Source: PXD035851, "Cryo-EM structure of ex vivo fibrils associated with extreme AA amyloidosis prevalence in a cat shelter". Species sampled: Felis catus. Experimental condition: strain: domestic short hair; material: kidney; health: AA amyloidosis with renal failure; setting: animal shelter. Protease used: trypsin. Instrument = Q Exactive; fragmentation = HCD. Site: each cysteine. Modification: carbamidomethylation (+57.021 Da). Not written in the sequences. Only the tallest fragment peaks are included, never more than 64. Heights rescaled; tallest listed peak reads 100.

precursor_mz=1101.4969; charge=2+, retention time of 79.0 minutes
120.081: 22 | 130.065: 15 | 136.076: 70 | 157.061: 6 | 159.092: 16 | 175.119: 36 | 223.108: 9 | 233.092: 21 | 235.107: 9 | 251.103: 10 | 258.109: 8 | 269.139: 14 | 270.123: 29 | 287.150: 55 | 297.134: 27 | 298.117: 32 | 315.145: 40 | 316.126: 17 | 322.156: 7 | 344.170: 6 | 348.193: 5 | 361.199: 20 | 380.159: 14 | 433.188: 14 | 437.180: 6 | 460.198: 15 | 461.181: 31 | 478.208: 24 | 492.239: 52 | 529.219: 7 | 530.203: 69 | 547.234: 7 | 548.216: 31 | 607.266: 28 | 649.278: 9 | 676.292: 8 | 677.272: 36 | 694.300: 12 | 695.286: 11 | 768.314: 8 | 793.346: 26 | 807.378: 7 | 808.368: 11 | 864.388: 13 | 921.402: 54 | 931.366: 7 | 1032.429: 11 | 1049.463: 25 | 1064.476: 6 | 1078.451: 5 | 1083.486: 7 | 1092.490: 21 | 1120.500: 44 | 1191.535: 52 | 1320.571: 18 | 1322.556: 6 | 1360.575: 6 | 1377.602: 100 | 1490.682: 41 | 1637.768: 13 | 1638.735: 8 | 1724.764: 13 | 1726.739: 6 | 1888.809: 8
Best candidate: QWYSFLGEAAQGAWDMWR (confidence 99%)
Mods: none
Calculated monoisotopic mass: 2200.9789 Da
Matched intensity: 77%
Bond coverage: 16 of 17
Organism: Felis catus
Peptide ends: one end was not made by the enzyme
Stretches of unproven order: Q1-W2
Identified fragments: 120.081 -> F immonium | 136.076 -> Y immonium | 159.092 -> W immonium | 175.119 -> y1 | 223.108 -> internal-YS-CO | 233.092 -> internal-YS-H2O | 235.107 -> internal-SF | 251.103 -> internal-YS | 258.109 -> internal-GEA | 287.150 -> a2 | 297.134 -> b2-H2O | 298.117 -> b2-NH3 | 315.145 -> b2 | 344.170 -> y2-NH3 | 348.193 -> internal-SFL | 361.199 -> y2 | 437.180 -> internal-WYS | 460.198 -> b3-H2O | 461.181 -> b3-NH3 | 478.208 -> b3 | 492.239 -> y3 | 547.234 -> b4-H2O | 548.216 -> b4-NH3 | 607.266 -> y4 | 694.300 -> b5-H2O | 695.286 -> b5-NH3 | 793.346 -> y5 | 807.378 -> b6-H2O | 808.368 -> b6-NH3 | 864.388 -> y6 | 921.402 -> y7 | 1032.429 -> y8-NH3 | 1049.463 -> y8 | 1064.476 -> b9-H2O | 1092.490 -> parent-H2O++ | 1120.500 -> y9 | 1191.535 -> y10 | 1320.571 -> y11 | 1360.575 -> y12-NH3 | 1377.602 -> y12 | 1490.682 -> y13 | 1637.768 -> y14